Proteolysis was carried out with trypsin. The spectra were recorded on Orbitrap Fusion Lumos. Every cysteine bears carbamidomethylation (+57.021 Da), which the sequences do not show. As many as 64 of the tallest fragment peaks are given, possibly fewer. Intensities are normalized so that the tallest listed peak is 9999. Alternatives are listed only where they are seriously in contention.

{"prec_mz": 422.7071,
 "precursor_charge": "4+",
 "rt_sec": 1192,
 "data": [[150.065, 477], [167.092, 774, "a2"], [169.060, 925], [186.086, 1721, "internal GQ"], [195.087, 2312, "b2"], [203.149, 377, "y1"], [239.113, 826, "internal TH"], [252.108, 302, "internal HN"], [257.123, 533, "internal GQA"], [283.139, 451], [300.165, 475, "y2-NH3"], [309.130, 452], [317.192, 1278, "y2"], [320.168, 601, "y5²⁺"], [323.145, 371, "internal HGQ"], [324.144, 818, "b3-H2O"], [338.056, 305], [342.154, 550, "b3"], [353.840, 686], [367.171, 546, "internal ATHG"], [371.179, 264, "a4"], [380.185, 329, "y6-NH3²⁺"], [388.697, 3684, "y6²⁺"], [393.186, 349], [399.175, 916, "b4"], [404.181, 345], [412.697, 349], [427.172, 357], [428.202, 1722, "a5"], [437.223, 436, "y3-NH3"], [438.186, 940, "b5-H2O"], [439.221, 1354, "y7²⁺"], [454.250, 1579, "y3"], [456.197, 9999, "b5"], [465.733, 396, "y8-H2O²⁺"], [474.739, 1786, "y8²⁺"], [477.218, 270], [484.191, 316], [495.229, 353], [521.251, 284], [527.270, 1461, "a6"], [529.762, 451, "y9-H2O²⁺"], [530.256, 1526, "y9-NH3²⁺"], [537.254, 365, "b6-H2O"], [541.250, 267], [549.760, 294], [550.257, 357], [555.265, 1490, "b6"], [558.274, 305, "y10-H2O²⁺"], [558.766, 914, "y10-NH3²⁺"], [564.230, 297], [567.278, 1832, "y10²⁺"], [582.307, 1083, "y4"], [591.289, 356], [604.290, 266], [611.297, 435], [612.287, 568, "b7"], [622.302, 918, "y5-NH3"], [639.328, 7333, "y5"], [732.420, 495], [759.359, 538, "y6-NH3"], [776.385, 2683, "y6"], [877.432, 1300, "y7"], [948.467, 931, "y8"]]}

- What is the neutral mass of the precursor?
  By the relation M = (m/z − 1.00728) × 4, M is 1686.799 Da.

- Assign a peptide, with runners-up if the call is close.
  1. HGFGGVGQATHGQHNR(me2): fairly high

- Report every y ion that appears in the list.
  y1, y2, y3, y4, y5, y6, y7, y8 and y10.

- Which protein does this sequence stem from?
  Large ribosomal subunit protein uL3 (rplC, A5FMY1), residues 124 to 139.

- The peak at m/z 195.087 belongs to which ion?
  m/z 195.087: b2, the first 2 residues (HG), charge 1+.